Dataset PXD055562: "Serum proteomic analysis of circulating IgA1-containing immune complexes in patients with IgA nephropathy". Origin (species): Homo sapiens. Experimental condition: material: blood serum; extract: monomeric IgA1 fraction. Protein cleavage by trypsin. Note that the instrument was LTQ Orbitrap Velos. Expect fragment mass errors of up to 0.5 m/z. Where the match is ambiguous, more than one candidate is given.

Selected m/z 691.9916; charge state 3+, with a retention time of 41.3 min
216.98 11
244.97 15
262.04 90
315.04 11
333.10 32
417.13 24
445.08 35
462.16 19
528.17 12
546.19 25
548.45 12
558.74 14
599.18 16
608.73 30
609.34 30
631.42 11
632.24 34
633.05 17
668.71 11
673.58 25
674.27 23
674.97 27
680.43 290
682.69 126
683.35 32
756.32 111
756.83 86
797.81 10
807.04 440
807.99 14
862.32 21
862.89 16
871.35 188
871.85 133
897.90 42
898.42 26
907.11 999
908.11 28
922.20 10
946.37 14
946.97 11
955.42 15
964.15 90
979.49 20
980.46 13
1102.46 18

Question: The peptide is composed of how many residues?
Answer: 18 residues long.

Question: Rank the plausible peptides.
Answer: FNAETFTFHADICTLSEK
Assignment confidence: firm, 99%

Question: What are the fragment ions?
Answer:
- b2, 262.04
- b3, 333.10
- b4-NH3, 445.08
- b5-NH3, 546.19
- y6, 680.43
- y12 2+, 682.69
- y13 2+, 756.32
- y14 2+, 807.04
- y15-H2O 2+, 862.32
- y15 2+, 871.35
- y16-H2O 2+, 897.90
- y16 2+, 907.11
- y17 2+, 964.15
- y9, 979.49
- y9 iso1, 980.46

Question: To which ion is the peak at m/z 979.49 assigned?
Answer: You are looking at y9 at m/z 979.49, which corresponds to the last 9 residues (ADICTLSEK), charge 1+.

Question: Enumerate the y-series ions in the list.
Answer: y6, y9, y12, y13, y14, y15, y16 and y17.

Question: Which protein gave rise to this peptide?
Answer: Albumin (ALB, P02768), residues 526 to 543.

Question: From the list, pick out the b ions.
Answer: b2 and b3.